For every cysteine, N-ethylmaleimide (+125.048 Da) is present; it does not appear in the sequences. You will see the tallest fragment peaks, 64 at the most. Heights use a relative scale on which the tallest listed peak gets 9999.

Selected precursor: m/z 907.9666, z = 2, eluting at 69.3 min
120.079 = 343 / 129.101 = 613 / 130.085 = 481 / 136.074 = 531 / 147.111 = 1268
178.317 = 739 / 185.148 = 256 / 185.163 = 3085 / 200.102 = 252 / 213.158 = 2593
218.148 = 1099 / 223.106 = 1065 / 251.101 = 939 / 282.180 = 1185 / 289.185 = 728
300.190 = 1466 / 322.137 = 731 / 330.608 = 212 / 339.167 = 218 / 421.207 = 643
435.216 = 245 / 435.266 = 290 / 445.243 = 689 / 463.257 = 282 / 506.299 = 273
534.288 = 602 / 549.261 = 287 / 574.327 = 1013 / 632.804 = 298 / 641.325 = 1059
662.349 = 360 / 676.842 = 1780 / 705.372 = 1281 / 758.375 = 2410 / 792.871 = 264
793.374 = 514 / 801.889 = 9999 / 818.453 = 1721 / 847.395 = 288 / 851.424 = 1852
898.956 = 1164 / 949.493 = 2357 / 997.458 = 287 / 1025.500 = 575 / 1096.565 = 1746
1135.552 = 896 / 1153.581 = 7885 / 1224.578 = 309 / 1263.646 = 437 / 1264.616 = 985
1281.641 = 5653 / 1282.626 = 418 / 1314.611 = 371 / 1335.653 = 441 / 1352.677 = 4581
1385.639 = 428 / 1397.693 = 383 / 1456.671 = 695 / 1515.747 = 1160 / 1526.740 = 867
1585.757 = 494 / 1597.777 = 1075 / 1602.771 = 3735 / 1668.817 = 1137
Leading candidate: IVSYAQGFMLMREAAK (0.99)
Modified residues: none; Precursor mass error: -1.8 ppm; Explained intensity: 92%; Bonds covered: 15 of 15; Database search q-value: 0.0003
Annotated peaks:
120.079 = 343 "imm(F)" / 129.101 = 613 "y1-18" / 130.085 = 481 "y1-17" / 136.074 = 531 "imm(Y)" / 147.111 = 1268 "y1"
178.317 = 739 "unknown" / 185.148 = 256 "unknown" / 185.163 = 3085 "a2" / 200.102 = 252 "int AQ" / 213.158 = 2593 "b2"
218.148 = 1099 "y2" / 223.106 = 1065 "int SY-28" / 251.101 = 939 "int SY" / 282.180 = 1185 "b3-18" / 289.185 = 728 "y3"
300.190 = 1466 "b3" / 322.137 = 731 "int SYA" / 330.608 = 212 "unknown" / 339.167 = 218 "unknown" / 421.207 = 643 "int VSYA"
435.216 = 245 "unknown" / 435.266 = 290 "unknown" / 445.243 = 689 "b4-18" / 463.257 = 282 "b4" / 506.299 = 273 "a5"
534.288 = 602 "b5" / 549.261 = 287 "unknown" / 574.327 = 1013 "y5" / 632.804 = 298 "y11-17(2+)" / 641.325 = 1059 "y11(2+)"
662.349 = 360 "b6" / 676.842 = 1780 "y12(2+)" / 705.372 = 1281 "y6" / 758.375 = 2410 "y13(2+)" / 792.871 = 264 "unknown"
793.374 = 514 "y14-17(2+)" / 801.889 = 9999 "y14(2+)" / 818.453 = 1721 "y7" / 847.395 = 288 "unknown" / 851.424 = 1852 "y15(2+)"
898.956 = 1164 "parent-18(2+)" / 949.493 = 2357 "y8" / 997.458 = 287 "unknown" / 1025.500 = 575 "unknown" / 1096.565 = 1746 "y9"
1135.552 = 896 "unknown" / 1153.581 = 7885 "y10" / 1224.578 = 309 "b11-17" / 1263.646 = 437 "y11-18" / 1264.616 = 985 "y11-17"
1281.641 = 5653 "y11" / 1282.626 = 418 "unknown" / 1314.611 = 371 "unknown" / 1335.653 = 441 "y12-17" / 1352.677 = 4581 "y12"
1385.639 = 428 "unknown" / 1397.693 = 383 "b12" / 1456.671 = 695 "unknown" / 1515.747 = 1160 "y13" / 1526.740 = 867 "b13"
1585.757 = 494 "y14-17" / 1597.777 = 1075 "b14" / 1602.771 = 3735 "y14" / 1668.817 = 1137 "b15"

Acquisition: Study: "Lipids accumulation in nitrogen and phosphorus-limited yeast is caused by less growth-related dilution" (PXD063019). Species in the dataset: Yarrowia lipolytica and Rhodotorula toruloides. Sample details: strain: IFO0880; material: cells; method: label-free data-dependent acquisition, Orbitrap Fusion Lumos. For digestion, trypsin was used. The method of fragmentation was HCD.